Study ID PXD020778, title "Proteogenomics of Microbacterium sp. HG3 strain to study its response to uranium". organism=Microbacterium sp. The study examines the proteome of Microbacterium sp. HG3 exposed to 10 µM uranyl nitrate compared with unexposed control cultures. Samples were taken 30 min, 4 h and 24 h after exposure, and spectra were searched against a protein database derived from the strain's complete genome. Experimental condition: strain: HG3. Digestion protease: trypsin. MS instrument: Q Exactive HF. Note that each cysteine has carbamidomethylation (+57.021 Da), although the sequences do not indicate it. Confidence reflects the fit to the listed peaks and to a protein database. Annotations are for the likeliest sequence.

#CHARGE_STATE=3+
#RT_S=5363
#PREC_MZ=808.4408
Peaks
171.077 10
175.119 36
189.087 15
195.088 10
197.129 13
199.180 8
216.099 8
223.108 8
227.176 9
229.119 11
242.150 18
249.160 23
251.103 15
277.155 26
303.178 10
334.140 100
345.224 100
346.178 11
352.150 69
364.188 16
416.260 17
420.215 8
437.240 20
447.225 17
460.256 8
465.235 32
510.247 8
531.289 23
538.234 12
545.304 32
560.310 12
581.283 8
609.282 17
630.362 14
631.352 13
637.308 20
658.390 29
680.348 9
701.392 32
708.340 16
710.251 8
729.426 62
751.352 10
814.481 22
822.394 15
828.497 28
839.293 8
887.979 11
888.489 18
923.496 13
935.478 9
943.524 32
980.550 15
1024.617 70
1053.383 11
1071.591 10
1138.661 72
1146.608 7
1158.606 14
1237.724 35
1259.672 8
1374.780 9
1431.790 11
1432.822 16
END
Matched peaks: y1 (175.119), y3 (345.224), y4 (460.256), y5 (531.289), y6 (630.362), y7 (701.392), y8 (814.481), y10 (1024.617), y11 (1138.661), y12 (1237.724), y13 (1374.780), y14 (1431.790), y19^2 (887.979), y20^2 (923.496), b2 (189.087), b3 (352.150), b4 (465.235), b2-H2O (171.077), b3-H2O (334.140), b4-H2O (447.225), b5-H2O (560.310), b6-H2O (631.352), b19-H2O^2 (888.489), a4 (437.240), internal GH (195.088), internal LL-CO (199.180), internal GGT (216.099), internal SY-CO (223.108), internal LL (227.176), internal LAG (242.150), internal YL-CO (249.160), internal SY (251.103), internal YL (277.155), internal SYL-H2O (346.178), internal SYL (364.188)
What it could be:
1. TSYLLAGGGTAGHVNPLLAVADGLR (0.99)
Theoretical neutral mass: 2422.2969 Da
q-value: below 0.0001
Source protein: UDP-N-acetylglucosamine--N-acetylmuramyl-(Pentapeptide) pyrophosphoryl-undecaprenol N-acetylglucosamine transferase (NMQ05_07175, A0ACD4BA64)
Location: 2-26